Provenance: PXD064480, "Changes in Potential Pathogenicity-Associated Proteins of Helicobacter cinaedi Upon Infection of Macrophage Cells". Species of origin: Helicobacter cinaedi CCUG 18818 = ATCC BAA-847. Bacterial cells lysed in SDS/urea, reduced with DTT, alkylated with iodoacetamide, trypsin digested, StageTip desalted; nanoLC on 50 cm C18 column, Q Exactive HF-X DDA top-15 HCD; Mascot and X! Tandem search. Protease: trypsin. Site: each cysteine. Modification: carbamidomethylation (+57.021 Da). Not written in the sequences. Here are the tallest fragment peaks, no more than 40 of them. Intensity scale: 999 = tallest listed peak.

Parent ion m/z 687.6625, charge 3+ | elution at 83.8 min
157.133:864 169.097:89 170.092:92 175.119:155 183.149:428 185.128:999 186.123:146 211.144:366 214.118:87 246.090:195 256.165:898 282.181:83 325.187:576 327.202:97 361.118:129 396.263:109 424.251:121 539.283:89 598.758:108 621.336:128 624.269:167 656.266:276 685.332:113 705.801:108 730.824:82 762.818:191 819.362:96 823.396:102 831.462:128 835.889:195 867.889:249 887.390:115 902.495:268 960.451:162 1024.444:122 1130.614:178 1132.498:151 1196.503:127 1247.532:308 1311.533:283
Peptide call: ALAAPLNVN(+0.98)GDHSDM(+15.99)YLSR
Posterior probability: 0.99
Modified residues: deamidation on N9 and oxidation on M15 | Formula: C87H137N25O31S | Monoisotopic mass: 2059.9633 Da | Precursor error: +1.1 ppm | Cleavages seen: 12 of 18 | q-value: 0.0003 | Protein's organism: Helicobacter cinaedi | Neutral mass: 2059.966 Da
Peak labels:
a2 157.133
int. AP 169.097
y1 175.119
int. PL-28 183.149
b2 185.128
int. NV-28 186.123
int. PL 211.144
int. NV 214.118
b3 256.165
int. APL 282.181
int. PLN 325.187
b4 327.202
a5 396.263
b5 424.251
int. PLNVN(+0.98) 539.283
y10^2+ 598.758
y5-64 621.336
y11-64^2+ 624.269
y11^2+ 656.266
y5 685.332
y12^2+ 705.801
y13-64^2+ 730.824
y13^2+ 762.818
y14^2+ 819.362
y7-64 823.396
y15-64^2+ 835.889
y15^2+ 867.889
y7 887.390
y8-64 960.451
y8 1024.444
y10-64 1132.498
y10 1196.503
y11-64 1247.532
y11 1311.533